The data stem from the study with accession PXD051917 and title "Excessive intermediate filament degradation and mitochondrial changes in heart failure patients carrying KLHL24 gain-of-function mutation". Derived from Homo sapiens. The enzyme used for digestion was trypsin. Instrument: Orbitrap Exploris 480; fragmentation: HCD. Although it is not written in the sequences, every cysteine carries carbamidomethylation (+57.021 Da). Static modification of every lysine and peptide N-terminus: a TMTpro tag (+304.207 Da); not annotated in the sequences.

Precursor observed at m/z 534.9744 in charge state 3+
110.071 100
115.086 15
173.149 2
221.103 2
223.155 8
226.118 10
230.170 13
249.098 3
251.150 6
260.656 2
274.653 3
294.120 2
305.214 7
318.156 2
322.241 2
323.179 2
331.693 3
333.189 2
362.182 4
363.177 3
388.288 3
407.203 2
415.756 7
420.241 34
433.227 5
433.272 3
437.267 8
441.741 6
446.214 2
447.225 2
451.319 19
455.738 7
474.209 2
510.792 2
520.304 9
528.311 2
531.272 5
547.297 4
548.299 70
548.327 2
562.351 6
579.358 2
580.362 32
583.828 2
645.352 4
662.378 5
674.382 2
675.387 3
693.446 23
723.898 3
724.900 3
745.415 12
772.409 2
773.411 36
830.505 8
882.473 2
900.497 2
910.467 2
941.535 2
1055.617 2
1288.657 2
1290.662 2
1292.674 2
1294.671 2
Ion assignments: y(1) at 451.319 | y(2) at 580.362 | y(3) at 693.446 | y(4) at 830.505 | y(4)^2+ at 415.756 | y(6) at 1055.617 | y(6)^2+ at 528.311 | b(1) at 420.241 | b(2) at 548.299 | b(3) at 645.352 | b(4) at 773.411 | b(5) at 910.467 | b(5)^2+ at 455.738 | y(2)-18 at 562.351 | y(5)-17 at 941.535 | y(7)-17^2+ at 583.828 | b(2)-17 at 531.272 | b(5)-17^2+ at 447.225 | a(2) at 520.304 | a(4) at 745.415 | a(5) at 882.473 | int(HL-28) at 223.155 | int(QP) at 226.118 | int(HL) at 251.150 | int(PQH) at 363.177 | imm(H) at 110.071 | intact tag at 305.214
Candidate: DQPQHLEK
Posterior probability: 0.99
Mods: only the fixed ones; Chemical formula: C58[13C]14H117N15[15N]4O21; Monoisotopic mass: 1601.9023 Da; Error: -0.5 ppm; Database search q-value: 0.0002; Protein: Pleckstrin homology domain-containing family A member 7 (PLEKHA7, Q6IQ23); Protein positions: 738-745; Taxon: Homo sapiens; Precursor neutral mass: 1601.901 Da; Order not fixed by the main ion series: none